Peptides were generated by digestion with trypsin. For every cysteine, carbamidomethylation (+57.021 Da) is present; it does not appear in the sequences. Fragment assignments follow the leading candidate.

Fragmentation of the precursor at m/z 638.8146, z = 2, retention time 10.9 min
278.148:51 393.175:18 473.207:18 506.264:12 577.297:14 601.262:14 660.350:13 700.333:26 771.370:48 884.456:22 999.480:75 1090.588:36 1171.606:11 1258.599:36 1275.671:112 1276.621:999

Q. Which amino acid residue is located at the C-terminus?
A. It is lysine (K).

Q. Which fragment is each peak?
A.
precursor: 1276.621
b9: 999.480
y2: 278.148
b7: 771.370
b6: 700.333
b8: 884.456
y3: 393.175
b4: 473.207
y5: 577.297
b5: 601.262
y4: 506.264

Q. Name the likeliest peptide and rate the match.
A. SRNDQVALDMK, probability 0.99

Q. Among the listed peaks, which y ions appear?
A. y2, y3, y4 and y5.